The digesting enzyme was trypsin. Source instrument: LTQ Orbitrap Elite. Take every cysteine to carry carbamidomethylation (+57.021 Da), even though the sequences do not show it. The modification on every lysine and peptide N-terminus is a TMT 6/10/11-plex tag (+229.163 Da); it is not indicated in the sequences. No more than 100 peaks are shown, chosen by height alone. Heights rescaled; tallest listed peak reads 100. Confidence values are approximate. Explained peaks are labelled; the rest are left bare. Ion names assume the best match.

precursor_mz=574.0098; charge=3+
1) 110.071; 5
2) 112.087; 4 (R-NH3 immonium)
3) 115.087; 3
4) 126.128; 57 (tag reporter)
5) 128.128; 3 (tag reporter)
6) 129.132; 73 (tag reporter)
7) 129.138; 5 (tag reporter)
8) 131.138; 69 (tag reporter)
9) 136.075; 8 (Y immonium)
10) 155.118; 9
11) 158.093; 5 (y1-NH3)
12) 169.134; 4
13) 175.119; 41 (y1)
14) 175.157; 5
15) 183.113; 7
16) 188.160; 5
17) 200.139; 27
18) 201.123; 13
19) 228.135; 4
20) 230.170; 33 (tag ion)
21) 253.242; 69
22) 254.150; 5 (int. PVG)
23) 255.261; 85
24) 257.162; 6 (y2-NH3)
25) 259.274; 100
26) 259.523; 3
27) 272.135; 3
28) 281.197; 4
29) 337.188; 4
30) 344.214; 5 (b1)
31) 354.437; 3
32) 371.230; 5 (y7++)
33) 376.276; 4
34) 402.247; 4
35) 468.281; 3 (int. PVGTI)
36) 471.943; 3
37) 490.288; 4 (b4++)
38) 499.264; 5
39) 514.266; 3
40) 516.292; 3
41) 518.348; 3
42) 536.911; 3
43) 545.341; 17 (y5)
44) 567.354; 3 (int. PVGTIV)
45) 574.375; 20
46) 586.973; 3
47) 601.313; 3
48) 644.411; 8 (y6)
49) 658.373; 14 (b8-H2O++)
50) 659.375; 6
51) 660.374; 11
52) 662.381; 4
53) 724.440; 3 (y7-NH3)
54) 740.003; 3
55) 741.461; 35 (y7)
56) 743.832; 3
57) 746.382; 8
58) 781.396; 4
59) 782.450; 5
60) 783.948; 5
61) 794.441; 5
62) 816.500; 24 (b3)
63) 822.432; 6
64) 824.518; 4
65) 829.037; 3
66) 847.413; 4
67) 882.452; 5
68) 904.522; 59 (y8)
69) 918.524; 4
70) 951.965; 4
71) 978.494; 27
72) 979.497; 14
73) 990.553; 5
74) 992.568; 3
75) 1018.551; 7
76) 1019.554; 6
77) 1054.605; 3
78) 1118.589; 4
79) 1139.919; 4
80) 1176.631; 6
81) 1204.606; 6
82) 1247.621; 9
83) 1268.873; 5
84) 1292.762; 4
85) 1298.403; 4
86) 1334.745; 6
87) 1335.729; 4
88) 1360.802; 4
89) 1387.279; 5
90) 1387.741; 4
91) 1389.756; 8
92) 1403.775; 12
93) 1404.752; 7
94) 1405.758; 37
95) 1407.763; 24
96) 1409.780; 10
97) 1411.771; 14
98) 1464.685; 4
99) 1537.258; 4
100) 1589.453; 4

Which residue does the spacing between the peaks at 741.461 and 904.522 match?
Difference 163.061, in line with tyrosine (Y) (residue mass 163.063).

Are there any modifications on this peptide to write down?
None.

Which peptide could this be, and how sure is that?
- NKDYPVGTIVR - 0.99

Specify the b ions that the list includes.
b1, b3 and b4.

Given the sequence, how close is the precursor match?
Expected m/z 574.0101; deviation -0.5 ppm.

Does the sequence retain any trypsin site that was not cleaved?
1 missed: after K2.

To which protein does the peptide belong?
Prostaglandin reductase 1 (MGAL_10B049295, A0A8B6GK88), residues 77 to 87.